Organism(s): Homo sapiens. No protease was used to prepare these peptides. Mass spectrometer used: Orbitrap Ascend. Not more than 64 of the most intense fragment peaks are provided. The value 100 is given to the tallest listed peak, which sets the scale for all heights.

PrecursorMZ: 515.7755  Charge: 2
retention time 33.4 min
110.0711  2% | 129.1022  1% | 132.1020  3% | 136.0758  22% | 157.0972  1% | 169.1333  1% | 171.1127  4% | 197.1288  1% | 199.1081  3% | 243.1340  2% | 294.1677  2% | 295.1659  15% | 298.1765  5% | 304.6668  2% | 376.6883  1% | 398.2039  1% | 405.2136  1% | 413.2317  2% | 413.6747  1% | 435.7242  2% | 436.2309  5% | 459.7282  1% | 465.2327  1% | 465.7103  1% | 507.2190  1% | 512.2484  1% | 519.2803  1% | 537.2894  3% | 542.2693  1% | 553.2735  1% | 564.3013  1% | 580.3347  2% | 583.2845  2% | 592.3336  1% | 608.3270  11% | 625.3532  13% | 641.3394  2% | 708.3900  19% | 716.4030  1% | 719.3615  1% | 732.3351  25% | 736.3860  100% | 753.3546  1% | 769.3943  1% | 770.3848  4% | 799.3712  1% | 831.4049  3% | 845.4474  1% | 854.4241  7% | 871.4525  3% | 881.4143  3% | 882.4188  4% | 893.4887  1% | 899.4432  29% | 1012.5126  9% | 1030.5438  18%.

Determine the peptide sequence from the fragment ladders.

The precursor ion (m/z 515.7755, charge 2+) has a neutral mass of 1029.536 Da.

In the y series, reading runs from the C-terminus and begins at water plus a proton (19.018):
y1 132.1020: +113.0842 = L/I
y2 295.1659: +163.0639 = Y
y 893.4887: +598.3228 = a stretch of undetermined residues
Step from the last y ion to MH+: 137.06 = H

b series read N-terminus first; origin at a proton (1.007):
b2 294.1677: +293.1604 = tentatively H + R, order unknown
b 537.2894: +243.1217 = tentatively D + K, or R + S, order unknown
b 608.3270: +71.0376 = A
b 736.3860: +128.0590 = Q
b 899.4432: +163.0572 = Y
From the final b ion to the full peptide (MH+, water subtracted): 113.09 = L/I

Given the precursor mass, the b ion at 294.1677 and the y ion at 893.4887 break bonds that are 156.11 apart: R

From these steps alone: HR[243.1217 Da]AQYL. Leu and Ile weigh the same, so both are written L.

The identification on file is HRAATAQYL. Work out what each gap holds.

Gap 243.1217 -> AAT (243.122)
Total: 1029.536 Da calculated, 1029.536 Da from the precursor.

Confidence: 99%
Identified fragments: 132.10 [y1+]; 295.17 [y2+]; 893.49 [y8+]; 294.17 [b2+]; 537.29 [b5+]; 608.33 [b6+]; 304.67 [b6++]; 736.39 [b7+]; 899.44 [b8+]; 405.21 [y3-H2O+]; 519.28 [b5-H2O+]; 719.36 [b7-NH3+]; 882.42 [b8-NH3+]; 580.33 [a6+]; 708.39 [a7+]; 871.45 [a8+]; 1030.54 [prec+]; 110.07 [imm H]; 136.08 [imm Y]